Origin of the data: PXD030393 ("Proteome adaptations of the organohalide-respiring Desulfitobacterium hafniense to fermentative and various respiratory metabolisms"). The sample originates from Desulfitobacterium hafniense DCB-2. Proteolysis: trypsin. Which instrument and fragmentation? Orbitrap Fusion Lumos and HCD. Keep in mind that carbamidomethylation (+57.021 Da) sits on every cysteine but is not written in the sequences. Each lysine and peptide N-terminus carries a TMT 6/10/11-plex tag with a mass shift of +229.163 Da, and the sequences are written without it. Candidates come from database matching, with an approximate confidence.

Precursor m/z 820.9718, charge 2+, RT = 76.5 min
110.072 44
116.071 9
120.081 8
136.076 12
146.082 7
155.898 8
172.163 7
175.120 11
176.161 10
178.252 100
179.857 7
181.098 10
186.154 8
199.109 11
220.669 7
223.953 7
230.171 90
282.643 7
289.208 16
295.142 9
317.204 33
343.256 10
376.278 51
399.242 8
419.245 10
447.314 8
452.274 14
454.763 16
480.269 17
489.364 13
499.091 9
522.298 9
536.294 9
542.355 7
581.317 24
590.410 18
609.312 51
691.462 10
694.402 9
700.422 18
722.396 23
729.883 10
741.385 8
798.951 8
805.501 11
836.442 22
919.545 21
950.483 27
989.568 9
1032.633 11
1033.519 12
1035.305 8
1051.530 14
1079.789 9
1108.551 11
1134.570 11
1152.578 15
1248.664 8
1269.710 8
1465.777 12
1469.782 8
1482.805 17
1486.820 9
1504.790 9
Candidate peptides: {"SYELNNTTIK": "secure"}
Modifications: only the fixed ones; Calculated mass: 1639.9187 Da; Backbone bonds with an ion: 9 of 9; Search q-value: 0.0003; Species: Desulfitobacterium hafniense; Stretches of unproven order: none
Identified fragments:
immonium Y	136.076
whole tag	230.171
a1	289.208
b1	317.204
y1	376.278
a2	452.274
b2	480.269
y2	489.364
a3	581.317
y3	590.410
b3	609.312
y4	691.462
a4	694.402
b4	722.396
y5	805.501
b5	836.442
y6	919.545
b6	950.483
y7	1032.633
b7-H2O	1033.519
b7	1051.530
b8-H2O	1134.570
b8	1152.578